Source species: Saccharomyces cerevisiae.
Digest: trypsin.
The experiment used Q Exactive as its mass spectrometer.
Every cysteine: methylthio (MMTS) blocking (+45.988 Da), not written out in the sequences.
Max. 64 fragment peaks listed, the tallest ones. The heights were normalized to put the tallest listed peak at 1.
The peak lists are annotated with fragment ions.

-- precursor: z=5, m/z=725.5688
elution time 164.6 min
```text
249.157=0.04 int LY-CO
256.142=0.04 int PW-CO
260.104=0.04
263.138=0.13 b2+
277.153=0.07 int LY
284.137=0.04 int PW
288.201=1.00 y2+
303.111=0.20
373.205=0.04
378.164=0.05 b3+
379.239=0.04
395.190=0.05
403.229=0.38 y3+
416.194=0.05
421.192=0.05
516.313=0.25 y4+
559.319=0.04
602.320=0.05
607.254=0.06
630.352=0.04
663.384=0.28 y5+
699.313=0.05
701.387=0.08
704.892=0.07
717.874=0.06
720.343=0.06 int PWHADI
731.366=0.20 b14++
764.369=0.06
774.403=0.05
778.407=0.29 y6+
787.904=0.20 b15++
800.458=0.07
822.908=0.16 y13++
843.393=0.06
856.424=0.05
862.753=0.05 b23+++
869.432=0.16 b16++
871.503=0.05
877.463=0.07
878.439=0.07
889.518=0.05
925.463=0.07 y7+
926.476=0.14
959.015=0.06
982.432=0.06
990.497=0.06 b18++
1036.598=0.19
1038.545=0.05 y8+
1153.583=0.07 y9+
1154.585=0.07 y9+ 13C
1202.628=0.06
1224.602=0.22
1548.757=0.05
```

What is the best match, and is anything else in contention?
YVDQGGNKRPGAFALYLEPWHADIFDFIDIR
Chance of being right: 99%
Not ruled out: none

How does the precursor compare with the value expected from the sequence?
The calculated m/z comes out at 725.5672, for an error of +2.2 ppm.

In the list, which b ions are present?
b2, b3, b14, b15, b16, b18 and b23.

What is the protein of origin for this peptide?
Ribonucleoside-diphosphate reductase large chain 1 (RNR1, P21524), residues 285 to 315.